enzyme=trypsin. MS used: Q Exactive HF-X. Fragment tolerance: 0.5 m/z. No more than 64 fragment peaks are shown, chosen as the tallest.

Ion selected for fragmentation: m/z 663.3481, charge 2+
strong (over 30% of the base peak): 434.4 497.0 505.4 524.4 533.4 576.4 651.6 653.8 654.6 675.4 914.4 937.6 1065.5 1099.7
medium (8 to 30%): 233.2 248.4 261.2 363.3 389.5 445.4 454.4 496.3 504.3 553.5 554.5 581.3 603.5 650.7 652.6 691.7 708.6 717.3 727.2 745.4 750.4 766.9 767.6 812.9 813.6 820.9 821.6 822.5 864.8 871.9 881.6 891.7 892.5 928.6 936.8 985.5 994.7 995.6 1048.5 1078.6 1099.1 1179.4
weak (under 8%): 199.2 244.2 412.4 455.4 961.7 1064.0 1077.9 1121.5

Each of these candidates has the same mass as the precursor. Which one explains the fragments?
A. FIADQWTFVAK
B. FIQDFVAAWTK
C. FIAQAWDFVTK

B, that is, FIQDFVAAWTK. Count the b and y ions that match: 5 for A, 18 for B and 8 for C.

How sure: almost certain
Ion assignments: 233.2: a2+ | 244.2: b2-NH3+ | 248.4: y2+ | 261.2: b2+ | 434.4: y3+ | 504.3: b4+ | 505.4: y4+ | 533.4: y9++ | 576.4: y5+ | 654.6: precursor-H2O++ | 675.4: y6+ | 750.4: b6+ | 821.6: b7+ | 822.5: y7+ | 892.5: b8+ | 937.6: y8+ | 1048.5: y9-NH3+ | 1065.5: y9+ | 1078.6: b9+